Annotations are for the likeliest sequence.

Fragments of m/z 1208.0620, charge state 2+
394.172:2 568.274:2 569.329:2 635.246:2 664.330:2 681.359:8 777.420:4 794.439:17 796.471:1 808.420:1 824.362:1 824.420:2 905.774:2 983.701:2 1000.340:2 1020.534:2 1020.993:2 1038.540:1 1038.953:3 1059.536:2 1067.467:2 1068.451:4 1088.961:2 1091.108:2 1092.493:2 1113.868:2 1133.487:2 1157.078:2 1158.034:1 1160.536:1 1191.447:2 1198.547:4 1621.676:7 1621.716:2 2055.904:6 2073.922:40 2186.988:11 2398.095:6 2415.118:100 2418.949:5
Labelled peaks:
y3 394.17
y7 824.36
y14 1621.68
y18 2073.92
y19 2186.99
b6 681.36
b7 794.44
b9 1020.53
y18-H2O 2055.90
b6-NH3 664.33
b7-NH3 777.42
prec 2415.12
Peptide matches:
* DILPQNLPEEQANEMELGC(+57.02)SK [90%]
Modifications: carbamidomethylation on C19
Precursor mass error: +0.0 ppm
Intensity explained: 76%
Bonds covered: 7 of 20

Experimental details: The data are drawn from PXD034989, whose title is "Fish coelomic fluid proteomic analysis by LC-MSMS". For digestion, trypsin was used. Measurements were performed with timsTOF Pro as the instrument.